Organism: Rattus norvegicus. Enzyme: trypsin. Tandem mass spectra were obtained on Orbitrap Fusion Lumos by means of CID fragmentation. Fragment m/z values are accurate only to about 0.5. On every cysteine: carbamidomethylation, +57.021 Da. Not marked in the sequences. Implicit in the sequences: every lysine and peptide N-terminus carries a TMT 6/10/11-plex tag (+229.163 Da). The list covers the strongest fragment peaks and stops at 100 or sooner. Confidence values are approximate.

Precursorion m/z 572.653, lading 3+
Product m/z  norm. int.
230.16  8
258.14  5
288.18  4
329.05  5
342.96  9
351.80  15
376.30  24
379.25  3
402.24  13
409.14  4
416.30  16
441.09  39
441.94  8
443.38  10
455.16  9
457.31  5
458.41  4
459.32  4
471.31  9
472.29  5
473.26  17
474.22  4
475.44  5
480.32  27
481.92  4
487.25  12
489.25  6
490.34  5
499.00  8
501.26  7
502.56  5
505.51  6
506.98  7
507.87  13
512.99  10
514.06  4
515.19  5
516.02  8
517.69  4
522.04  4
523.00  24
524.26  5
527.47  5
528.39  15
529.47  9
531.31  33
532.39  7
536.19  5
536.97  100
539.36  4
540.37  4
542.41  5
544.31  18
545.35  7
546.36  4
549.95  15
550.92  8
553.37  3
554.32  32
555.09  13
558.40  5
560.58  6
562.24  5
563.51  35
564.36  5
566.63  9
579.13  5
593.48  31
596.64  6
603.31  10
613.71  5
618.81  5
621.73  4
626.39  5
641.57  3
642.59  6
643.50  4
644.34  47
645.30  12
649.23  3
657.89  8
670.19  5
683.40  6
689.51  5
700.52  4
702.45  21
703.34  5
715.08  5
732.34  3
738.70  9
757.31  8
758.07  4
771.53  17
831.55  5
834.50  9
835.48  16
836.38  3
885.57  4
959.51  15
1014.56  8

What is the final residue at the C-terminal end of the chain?
Arginine, symbol R.

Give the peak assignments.
y2 +LR (288.18), y3 +N (402.24), y4 +E (531.31), y5 +L (644.34), y6^2 +I (379.25), y7 +Q (885.57), y7^2 (443.38), y8 +E (1014.56), y8^2 (507.87), b4 (603.31), b5 +V (702.45), b6^2 +E (416.30), b7 +Q (959.51), b7^2 (480.32), b8^2 +I (536.97), b9^2 +L (593.48), b10^2 +E (657.89), b12^2 +NL (771.53), y5-H2O (626.39), b7-H2O^2 (471.31), prec-H2O^3 (566.63), y4 13C (532.39), y5 13C (645.30), b5 13C (703.34)

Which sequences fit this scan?
SANTVEQILENLR
Estimated confidence: 0.99

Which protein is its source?
3-hydroxyisobutyryl-CoA hydrolase, mitochondrial (Hibch, Q5XIE6), residues 272 to 284.